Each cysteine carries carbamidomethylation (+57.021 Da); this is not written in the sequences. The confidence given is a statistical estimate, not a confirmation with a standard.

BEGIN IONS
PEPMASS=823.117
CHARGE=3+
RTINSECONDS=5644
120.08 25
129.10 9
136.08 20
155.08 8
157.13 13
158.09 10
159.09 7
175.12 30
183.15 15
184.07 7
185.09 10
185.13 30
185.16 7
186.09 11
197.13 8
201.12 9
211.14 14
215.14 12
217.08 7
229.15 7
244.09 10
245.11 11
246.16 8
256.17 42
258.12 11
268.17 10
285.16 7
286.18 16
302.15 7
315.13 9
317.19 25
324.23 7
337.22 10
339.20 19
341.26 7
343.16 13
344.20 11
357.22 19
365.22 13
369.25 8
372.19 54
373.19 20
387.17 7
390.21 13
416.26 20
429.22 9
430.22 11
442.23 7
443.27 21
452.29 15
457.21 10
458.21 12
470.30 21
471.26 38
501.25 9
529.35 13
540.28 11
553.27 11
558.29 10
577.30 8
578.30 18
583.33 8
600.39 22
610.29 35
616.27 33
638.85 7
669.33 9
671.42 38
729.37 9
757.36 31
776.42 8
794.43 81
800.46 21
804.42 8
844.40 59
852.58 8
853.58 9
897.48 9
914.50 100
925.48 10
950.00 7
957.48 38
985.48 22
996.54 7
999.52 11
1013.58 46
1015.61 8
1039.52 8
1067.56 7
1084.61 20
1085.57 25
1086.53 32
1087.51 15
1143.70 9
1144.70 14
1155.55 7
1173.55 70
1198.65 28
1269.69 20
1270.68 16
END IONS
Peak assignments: 120.08 [imm(F)] | 157.13 [a2] | 158.09 [y1-NH3] | 175.12 [y1] | 185.13 [b2] | 244.09 [GAD internal] | 246.16 [y2] | 256.17 [b3] | 268.17 [ALT-H2O internal] | 285.16 [NAV internal] | 286.18 [ALT internal] | 302.15 [PGF internal] | 317.19 [y3] | 341.26 [a4] | 343.16 [VNE internal] | 357.22 [AALT internal] | 369.25 [b4] | 373.19 [PGFA internal] | 416.26 [y4] | 452.29 [b5-H2O] | 470.30 [b5] | 501.25 [PGFAGA internal] | 529.35 [y5] | 600.39 [y6] | 671.42 [y7] | 776.42 [y16-NH3 2+] | 800.46 [y8] | 804.42 [y17-H2O 2+] | 897.48 [y9-NH3] | 914.50 [y9] | 996.54 [y10-NH3] | 999.52 [y21 2+] | 1013.58 [y10] | 1067.56 [b12-H2O] | 1084.61 [y11] | 1085.57 [b12] | 1198.65 [b13] | 1269.69 [b14]
Best candidate: LAALTPGFAGADIANAVNEAALVAAR
Probability: 0.99
Elemental formula: C109H179N31O34; Cleavages seen: 18 of 25; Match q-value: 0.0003; Measured neutral mass: 2466.329 Da; Order not fixed by the main ion series: L1-A2, P6-D12

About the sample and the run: Sample origin: Sporothrix sp. The digestion used trypsin. How were the spectra acquired? On Orbitrap Exploris 480, using HCD.